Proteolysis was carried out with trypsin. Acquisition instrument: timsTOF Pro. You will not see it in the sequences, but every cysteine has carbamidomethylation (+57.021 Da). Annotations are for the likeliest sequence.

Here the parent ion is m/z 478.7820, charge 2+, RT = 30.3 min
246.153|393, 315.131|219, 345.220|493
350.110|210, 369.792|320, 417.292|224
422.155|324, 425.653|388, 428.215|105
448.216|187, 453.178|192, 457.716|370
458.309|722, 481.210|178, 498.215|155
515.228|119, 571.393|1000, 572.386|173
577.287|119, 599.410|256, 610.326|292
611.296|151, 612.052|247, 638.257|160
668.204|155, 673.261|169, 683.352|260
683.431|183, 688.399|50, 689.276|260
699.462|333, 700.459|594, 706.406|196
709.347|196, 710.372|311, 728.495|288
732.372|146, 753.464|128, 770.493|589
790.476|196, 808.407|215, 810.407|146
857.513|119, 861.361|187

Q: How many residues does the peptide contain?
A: 9 residues long.

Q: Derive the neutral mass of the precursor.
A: Neutral mass: 955.549 Da; formula: (m/z − 1.00728) × 2.

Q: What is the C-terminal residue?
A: Arginine, written R.

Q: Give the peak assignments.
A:
mz,ion
246.153,y2
345.220,y3
458.309,y4
571.393,y5
699.462,y6
770.493,y7
753.464,y7-NH3
315.131,internal-DAQ
428.215,internal-DAQI

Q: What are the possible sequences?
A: ADAQIIVAR
Certainty: 99%
Close rivals: none close